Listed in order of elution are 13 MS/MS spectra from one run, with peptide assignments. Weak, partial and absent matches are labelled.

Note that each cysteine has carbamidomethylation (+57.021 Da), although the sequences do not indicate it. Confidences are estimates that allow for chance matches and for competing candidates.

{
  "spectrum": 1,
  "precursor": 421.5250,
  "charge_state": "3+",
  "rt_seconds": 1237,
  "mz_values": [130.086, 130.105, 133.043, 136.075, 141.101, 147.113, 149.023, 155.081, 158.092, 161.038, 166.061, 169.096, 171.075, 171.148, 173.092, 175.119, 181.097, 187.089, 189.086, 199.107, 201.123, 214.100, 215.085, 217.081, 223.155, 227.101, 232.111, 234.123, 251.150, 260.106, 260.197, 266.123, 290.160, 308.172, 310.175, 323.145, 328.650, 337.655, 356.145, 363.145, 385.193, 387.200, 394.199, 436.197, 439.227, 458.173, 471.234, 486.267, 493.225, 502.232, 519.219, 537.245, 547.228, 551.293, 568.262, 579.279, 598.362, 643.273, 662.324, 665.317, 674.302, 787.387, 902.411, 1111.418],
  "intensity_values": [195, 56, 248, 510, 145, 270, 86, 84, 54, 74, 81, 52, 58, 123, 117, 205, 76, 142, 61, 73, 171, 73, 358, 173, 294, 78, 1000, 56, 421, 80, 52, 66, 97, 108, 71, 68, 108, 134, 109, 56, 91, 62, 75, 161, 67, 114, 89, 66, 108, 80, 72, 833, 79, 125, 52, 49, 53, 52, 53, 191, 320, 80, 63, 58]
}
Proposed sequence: CVTDLHTCTR
Match confidence: 99%
Cleavages seen: 7 of 9
Organism: Mus musculus
Assignments:
175.119	y1
436.197	y3
537.245	y4
674.302	y5
337.655	y5²⁺
787.387	y6
394.199	y6²⁺
902.411	y7
502.232	y8²⁺
260.106	b2
158.092	y1-NH3
328.650	y5-H2O²⁺
385.193	y6-H2O²⁺
493.225	y8-H2O²⁺
458.173	b4-H2O
133.043	a1
232.111	a2
189.086	TD-CO internal
201.123	VT internal
217.081	TD internal
223.155	LH-CO internal
251.150	LH internal

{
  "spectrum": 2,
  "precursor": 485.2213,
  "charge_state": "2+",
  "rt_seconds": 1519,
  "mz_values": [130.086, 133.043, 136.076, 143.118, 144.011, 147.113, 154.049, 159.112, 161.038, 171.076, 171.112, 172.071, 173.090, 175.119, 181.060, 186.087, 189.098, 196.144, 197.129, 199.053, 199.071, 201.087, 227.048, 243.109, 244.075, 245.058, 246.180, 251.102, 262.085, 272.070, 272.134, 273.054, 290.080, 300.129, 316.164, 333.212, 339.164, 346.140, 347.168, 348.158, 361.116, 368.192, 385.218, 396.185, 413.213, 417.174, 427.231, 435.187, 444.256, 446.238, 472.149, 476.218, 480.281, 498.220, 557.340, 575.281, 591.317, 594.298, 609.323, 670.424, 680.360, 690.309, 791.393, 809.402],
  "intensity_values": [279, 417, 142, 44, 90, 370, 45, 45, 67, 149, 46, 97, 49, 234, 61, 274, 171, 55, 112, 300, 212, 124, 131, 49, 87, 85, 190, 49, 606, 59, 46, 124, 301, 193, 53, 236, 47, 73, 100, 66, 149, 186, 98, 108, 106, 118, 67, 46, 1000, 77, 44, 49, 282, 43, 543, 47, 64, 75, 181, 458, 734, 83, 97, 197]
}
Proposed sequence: CEAEFSVK
Match confidence: 99%
Cleavages seen: 7 of 7
Assignments:
147.113	y1
246.180	y2
333.212	y3
480.281	y4
609.323	y5
680.360	y6
809.402	y7
290.080	b2
361.116	b3
130.086	y1-NH3
591.317	y5-H2O
791.393	y7-H2O
272.070	b2-H2O
472.149	b4-H2O
133.043	a1
262.085	a2
476.218	p-H2O²⁺
435.187	AEFS internal

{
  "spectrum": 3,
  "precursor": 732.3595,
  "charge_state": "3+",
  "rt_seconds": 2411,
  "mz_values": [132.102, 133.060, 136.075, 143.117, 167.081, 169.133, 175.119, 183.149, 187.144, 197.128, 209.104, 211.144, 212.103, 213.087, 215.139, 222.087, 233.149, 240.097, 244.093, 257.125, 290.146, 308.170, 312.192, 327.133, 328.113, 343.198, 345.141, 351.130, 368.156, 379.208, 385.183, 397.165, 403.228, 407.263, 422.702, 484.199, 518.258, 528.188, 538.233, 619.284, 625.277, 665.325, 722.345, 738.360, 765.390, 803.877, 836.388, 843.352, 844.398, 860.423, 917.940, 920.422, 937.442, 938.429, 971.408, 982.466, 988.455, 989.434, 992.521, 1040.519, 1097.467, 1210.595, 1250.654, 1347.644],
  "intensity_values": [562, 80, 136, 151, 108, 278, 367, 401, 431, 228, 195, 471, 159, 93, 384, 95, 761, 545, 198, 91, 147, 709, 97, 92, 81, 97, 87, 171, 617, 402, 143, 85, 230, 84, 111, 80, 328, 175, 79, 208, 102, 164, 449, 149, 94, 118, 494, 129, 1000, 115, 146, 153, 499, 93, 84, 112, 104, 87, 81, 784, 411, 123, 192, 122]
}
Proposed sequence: VAHAKEENLSMHQMLDQTL
Match confidence: 99%
Cleavages seen: 12 of 18
Assignments:
132.102	y1
233.149	y2
308.170	b3
379.208	b4
765.390	b7
992.521	b9
1210.595	b11
1347.644	b12
738.360	b13²⁺
803.877	b14²⁺
860.423	b15²⁺
917.940	b16²⁺
215.139	y2-H2O
343.198	y3-H2O
665.325	b12-H2O²⁺
143.117	a2
327.133	DQT-H2O internal
345.141	DQT internal
397.165	MHQ internal
484.199	SMHQ internal

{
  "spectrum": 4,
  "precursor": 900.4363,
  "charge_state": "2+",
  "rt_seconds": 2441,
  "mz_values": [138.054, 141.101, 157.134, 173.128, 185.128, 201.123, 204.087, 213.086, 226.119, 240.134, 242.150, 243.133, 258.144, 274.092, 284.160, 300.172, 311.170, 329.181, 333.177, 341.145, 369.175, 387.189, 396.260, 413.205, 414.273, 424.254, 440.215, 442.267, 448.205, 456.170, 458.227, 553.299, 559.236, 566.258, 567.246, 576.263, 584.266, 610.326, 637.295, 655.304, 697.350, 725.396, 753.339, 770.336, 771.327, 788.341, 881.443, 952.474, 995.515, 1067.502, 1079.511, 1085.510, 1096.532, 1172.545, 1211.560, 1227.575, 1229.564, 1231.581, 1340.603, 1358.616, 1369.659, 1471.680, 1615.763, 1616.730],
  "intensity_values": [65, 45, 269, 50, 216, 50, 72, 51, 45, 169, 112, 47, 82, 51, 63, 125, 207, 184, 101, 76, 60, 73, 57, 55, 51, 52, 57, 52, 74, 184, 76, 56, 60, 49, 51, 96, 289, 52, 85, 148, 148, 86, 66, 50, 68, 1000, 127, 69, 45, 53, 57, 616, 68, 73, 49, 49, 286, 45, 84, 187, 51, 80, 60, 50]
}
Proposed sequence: ALGSLEGSPSLPDQDKAD
Match confidence: 99%
Cleavages seen: 11 of 17
Organism: Mus musculus
Assignments:
333.177	y3
448.205	y4
576.263	y5
788.341	y7
1085.510	y10
1172.545	y11
1229.564	y12
1358.616	y13
1471.680	y14
185.128	b2
242.150	b3
329.181	b4
442.267	b5
559.236	y5-NH3
770.336	y7-H2O
1067.502	y10-H2O
1211.560	y12-H2O
1340.603	y13-H2O
311.170	b4-H2O
424.254	b5-H2O
553.299	b6-H2O
610.326	b7-H2O
697.350	b8-H2O
881.443	b10-H2O
157.134	a2
414.273	a5
173.128	SL-CO internal
201.123	SL internal
213.086	PD internal
240.134	LGS-H2O internal
243.133	LE internal
258.144	LGS internal
341.145	PDQ internal
387.189	GSLE internal
413.205	SLPD internal
456.170	PDQD internal
584.266	PDQDK internal
655.304	PDQDKA internal

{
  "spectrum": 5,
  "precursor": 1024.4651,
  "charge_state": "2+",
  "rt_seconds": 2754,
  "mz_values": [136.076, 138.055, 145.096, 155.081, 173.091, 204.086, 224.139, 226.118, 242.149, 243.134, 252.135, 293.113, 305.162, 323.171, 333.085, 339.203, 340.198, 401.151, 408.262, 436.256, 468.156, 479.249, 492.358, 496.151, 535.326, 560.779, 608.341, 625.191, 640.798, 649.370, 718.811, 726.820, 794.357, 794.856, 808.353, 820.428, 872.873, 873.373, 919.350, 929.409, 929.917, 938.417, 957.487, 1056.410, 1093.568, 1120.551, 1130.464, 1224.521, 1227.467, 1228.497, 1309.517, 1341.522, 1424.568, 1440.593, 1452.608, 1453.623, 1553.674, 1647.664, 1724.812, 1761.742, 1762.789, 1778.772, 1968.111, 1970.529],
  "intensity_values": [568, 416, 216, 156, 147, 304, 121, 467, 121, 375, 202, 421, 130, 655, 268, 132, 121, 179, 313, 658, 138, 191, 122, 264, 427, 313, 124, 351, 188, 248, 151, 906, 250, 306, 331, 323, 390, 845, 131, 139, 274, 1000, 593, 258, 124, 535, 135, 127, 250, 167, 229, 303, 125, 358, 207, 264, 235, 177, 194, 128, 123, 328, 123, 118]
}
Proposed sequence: ATPPQIVNGNHYCGDYEL
Match confidence: 90%
Cleavages seen: 8 of 17
Organism: Mus musculus
Assignments:
919.350	y7
1056.410	y8
1227.467	y10
1341.522	y11
1440.593	y12
1553.674	y13
1778.772	y15
938.417	y16²⁺
173.091	b2
608.341	b6
243.134	y2-H2O
1761.742	y15-NH3
929.409	y16-H2O²⁺
929.917	y16-NH3²⁺
155.081	b2-H2O
252.135	b3-H2O
145.096	a2
242.149	a3
323.171	PPQ internal
333.085	CGD internal
339.203	PQI internal
436.256	PPQI internal
496.151	YCGD internal
535.326	PPQIV internal
649.370	PPQIVN internal
136.076	imm Y

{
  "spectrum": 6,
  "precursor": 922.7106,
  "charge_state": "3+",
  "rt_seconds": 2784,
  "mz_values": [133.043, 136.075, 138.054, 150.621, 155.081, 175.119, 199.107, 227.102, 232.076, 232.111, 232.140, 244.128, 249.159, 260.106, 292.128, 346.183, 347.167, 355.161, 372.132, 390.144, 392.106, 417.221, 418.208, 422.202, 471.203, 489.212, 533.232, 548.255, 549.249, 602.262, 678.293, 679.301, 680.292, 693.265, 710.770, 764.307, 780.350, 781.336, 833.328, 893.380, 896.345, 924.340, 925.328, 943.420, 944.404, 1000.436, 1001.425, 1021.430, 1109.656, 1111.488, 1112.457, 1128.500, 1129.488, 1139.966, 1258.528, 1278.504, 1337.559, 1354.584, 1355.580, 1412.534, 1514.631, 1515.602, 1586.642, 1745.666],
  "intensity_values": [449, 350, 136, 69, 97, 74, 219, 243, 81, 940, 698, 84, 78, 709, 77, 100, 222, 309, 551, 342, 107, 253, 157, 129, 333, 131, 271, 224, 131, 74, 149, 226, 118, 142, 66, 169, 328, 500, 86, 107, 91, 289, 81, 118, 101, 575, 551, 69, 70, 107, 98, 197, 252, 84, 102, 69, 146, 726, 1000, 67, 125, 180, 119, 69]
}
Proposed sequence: unknown

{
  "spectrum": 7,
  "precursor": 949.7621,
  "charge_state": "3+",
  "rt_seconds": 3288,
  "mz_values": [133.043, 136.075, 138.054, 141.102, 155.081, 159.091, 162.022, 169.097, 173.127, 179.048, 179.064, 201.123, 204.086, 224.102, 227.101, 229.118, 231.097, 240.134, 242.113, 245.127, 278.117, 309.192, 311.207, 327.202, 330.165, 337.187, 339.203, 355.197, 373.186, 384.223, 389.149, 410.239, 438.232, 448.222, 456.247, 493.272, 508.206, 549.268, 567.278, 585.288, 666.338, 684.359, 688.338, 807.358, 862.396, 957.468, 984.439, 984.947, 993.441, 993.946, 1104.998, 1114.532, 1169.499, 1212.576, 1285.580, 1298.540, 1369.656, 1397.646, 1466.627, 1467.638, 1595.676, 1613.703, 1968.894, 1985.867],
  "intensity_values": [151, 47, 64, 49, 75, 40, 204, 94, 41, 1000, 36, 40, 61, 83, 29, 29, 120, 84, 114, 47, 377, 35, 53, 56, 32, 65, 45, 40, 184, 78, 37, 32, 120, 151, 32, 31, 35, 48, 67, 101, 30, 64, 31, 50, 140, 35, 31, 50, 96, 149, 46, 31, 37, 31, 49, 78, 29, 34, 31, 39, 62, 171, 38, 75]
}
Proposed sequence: EDGTWGTEHREPAFPFQPGSITEVC
Match confidence: 90%
Cleavages seen: 8 of 24
Organism: Mus musculus
Assignments:
179.048	y1
278.117	y2
508.206	y4
862.396	y8
1169.499	b10
1298.540	b11
1466.627	b13
1613.703	b14
807.358	b14²⁺
1985.867	b17
993.441	b17²⁺
1285.580	b23²⁺
389.149	y3-H2O
1595.676	b14-H2O
984.439	b17-H2O²⁺
1104.998	b20-H2O²⁺
141.102	PA-CO internal
155.081	PG internal
169.097	PA internal
173.127	SI-CO internal
201.123	SI internal
224.102	PGS-H2O internal
227.101	EP internal
229.118	EV internal
231.097	TE internal
242.113	PGS internal
245.127	FP internal
330.165	TEV internal
355.197	PGSI internal
373.186	PFQ internal
456.247	PGSIT internal
585.288	PGSITE internal
133.043	imm C(cam)
159.091	imm W
984.947	b17-H2O²⁺ isotope
993.946	b17²⁺ isotope
1467.638	b13 isotope

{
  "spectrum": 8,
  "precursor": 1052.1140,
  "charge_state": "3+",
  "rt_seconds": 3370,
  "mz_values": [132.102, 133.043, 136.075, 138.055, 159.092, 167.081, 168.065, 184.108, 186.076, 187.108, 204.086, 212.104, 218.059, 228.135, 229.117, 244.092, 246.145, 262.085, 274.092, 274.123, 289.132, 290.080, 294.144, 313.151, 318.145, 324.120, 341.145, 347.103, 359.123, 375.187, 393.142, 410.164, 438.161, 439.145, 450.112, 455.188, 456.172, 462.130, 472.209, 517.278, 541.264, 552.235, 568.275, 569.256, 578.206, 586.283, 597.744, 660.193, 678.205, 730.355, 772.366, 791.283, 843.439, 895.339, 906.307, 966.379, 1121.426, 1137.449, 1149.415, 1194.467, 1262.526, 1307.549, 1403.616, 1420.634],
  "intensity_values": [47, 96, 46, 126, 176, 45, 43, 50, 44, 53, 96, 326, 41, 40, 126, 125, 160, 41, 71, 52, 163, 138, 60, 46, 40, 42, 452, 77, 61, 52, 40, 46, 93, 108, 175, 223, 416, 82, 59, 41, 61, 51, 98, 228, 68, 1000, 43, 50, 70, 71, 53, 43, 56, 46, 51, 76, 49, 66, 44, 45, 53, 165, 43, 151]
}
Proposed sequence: CECKPGYAGNGIICGEDTDLDGWPNENL
Match confidence: 99%
Cleavages seen: 14 of 27
Organism: Mus musculus
Assignments:
132.102	y1
246.145	y2
375.187	y3
586.283	y5
772.366	y6
290.080	b2
450.112	b3
578.206	b4
895.339	b7
966.379	b8
1137.449	b10
1194.467	b11
1307.549	b12
1420.634	b13
228.135	y2-H2O
229.117	y2-NH3
472.209	y4-NH3
568.275	y5-H2O
569.256	y5-NH3
1403.616	b13-NH3
133.043	a1
262.085	a2
184.108	PN-CO internal
212.104	PN internal
218.059	CG internal
244.092	NE internal
274.123	IC internal
289.132	CK internal
318.145	PGY internal
341.145	PNE internal
347.103	CGE internal
455.188	PNEN internal
462.130	CGED internal
136.075	imm Y
159.092	imm W

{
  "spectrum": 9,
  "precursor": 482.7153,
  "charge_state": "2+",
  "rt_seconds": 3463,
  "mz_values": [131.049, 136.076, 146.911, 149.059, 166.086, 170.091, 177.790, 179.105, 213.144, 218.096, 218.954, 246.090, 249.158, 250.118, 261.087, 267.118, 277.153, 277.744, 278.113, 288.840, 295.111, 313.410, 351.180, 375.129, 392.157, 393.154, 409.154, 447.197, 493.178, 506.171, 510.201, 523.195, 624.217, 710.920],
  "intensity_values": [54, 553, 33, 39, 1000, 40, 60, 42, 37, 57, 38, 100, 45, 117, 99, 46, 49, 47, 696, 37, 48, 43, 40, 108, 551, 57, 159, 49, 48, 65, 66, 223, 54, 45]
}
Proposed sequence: NYNMYIF
Match confidence: 90%
Cleavages seen: 4 of 6
Organism: Mus musculus
Assignments:
166.086	y1
278.113	b2
392.157	b3
523.195	b4
261.087	b2-NH3
375.129	b3-NH3
506.171	b4-NH3
250.118	a2
218.096	NM-CO internal
246.090	NM internal
249.158	YI-CO internal
267.118	MY-CO internal
277.153	YI internal
295.111	MY internal
409.154	YNM internal
136.076	imm Y

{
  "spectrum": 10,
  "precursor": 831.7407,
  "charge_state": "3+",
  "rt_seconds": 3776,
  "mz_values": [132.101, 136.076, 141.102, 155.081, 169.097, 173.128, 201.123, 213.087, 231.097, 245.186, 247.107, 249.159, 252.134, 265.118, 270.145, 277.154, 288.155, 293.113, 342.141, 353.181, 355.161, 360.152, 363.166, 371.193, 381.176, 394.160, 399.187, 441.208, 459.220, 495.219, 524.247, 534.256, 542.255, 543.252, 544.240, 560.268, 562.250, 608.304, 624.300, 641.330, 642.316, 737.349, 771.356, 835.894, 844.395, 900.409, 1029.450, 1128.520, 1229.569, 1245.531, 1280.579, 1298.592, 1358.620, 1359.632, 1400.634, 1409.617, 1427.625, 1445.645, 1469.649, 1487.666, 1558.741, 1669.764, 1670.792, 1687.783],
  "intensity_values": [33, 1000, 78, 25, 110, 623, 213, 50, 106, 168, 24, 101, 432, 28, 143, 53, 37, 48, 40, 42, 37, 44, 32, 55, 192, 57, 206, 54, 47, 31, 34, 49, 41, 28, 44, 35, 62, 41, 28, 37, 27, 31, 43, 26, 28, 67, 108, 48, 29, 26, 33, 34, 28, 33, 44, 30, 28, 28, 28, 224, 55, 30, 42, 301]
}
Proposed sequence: TVSGNTVEYELHDLEPATEYIL
Match confidence: 90%
Cleavages seen: 9 of 21
Organism: Mus musculus
Assignments:
132.101	y1
245.186	y2
201.123	b2
288.155	b3
459.220	b5
560.268	b6
1445.645	b13
1558.741	b14
1687.783	b15
844.395	b15²⁺
270.145	b3-H2O
441.208	b5-H2O
542.255	b6-H2O
641.330	b7-H2O
642.316	b7-NH3
771.356	b8-NH3
1669.764	b15-H2O
173.128	a2
141.102	PA-CO internal
169.097	PA internal
213.087	TE-H2O internal
231.097	TE internal
249.159	YI-CO internal
265.118	EY-CO internal
277.154	YI internal
293.113	EY internal
360.152	SGNT internal
394.160	TEY internal
399.187	EPAT internal
495.219	ELHD internal
543.252	YELH internal
562.250	PATEY internal
136.076	imm Y

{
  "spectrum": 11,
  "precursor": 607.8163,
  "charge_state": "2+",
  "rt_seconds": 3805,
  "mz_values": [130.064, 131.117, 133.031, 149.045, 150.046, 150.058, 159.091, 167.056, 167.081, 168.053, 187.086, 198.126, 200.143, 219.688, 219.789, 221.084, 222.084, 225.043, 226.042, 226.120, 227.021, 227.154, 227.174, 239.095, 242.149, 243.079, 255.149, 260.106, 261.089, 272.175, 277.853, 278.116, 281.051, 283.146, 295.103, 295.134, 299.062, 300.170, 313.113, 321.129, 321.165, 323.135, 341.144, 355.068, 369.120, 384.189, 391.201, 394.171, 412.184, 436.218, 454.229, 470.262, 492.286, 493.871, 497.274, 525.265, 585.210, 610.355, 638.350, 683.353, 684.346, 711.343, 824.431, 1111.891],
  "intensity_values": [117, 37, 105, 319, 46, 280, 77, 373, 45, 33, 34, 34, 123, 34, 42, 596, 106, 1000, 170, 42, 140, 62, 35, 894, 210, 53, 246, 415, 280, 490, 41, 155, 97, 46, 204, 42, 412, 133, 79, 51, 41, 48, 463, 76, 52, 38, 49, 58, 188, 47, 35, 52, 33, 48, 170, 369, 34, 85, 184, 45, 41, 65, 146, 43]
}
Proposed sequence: WLPAGDALLQM
Match confidence: 85%
Cleavages seen: 5 of 10
Organism: Mus musculus
Assignments:
150.058	y1
278.116	y2
391.201	y3
300.170	b2
711.343	b7
824.431	b8
260.106	y2-H2O
261.089	y2-NH3
272.175	a2
683.353	a7
159.091	imm W

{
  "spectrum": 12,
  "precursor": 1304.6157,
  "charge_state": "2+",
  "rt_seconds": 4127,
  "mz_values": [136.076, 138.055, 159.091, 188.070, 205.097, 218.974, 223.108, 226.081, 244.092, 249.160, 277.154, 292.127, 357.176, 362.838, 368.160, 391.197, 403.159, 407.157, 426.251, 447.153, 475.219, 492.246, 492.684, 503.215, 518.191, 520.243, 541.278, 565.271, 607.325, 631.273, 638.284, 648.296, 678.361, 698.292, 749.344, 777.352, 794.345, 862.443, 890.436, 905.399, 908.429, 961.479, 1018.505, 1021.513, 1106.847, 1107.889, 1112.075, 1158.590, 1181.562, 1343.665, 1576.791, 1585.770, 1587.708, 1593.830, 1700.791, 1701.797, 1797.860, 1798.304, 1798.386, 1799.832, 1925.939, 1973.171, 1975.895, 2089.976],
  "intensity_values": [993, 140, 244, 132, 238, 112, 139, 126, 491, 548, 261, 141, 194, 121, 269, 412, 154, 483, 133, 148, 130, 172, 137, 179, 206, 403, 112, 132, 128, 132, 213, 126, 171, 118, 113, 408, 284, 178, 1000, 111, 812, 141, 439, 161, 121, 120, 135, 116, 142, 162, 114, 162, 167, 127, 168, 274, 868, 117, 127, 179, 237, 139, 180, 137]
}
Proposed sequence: YLNEYGAPDAGGLEHIPLGWSYW
Match confidence: 99%
Cleavages seen: 11 of 22
Organism: Mus musculus
Assignments:
205.097	y1
368.160	y2
698.292	y5
1021.513	y8
1585.770	y14
1925.939	y18
277.154	b2
391.197	b3
520.243	b4
1587.708	b15
1700.791	b16
1797.860	b17
503.215	b4-NH3
249.160	a2
492.246	a4
226.081	NE-H2O internal
244.092	NE internal
292.127	YGA internal
357.176	LNE internal
407.157	NEY internal
541.278	PLGWS internal
136.076	imm Y
159.091	imm W
1701.797	b16 isotope

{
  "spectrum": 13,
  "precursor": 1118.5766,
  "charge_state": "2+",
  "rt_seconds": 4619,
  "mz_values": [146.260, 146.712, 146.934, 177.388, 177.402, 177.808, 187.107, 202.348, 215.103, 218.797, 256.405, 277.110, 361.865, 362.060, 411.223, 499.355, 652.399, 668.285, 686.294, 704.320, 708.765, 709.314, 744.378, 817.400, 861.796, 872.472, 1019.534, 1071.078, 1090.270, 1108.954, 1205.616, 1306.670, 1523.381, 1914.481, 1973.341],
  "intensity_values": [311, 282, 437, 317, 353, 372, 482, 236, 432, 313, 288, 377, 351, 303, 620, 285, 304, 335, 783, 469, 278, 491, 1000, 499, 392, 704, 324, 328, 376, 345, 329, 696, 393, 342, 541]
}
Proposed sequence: DVTDTTALITWFKPLAEIDS
Match confidence: 90%
Cleavages seen: 8 of 19
Organism: Mus musculus
Assignments:
744.378	y7
872.472	y8
1019.534	y9
1205.616	y10
1306.670	y11
215.103	b2
704.320	b7
817.400	b8
686.294	b7-H2O
187.107	a2
411.223	PLAE internal

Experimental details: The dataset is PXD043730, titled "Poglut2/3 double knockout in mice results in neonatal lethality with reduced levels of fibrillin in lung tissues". The sample derives from Mus musculus. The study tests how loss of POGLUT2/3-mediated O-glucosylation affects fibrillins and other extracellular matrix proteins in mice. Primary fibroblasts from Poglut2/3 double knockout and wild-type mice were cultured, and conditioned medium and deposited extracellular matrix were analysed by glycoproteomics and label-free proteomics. Proteolysis: trypsin. Tandem mass spectra were obtained on Q Exactive by means of HCD fragmentation.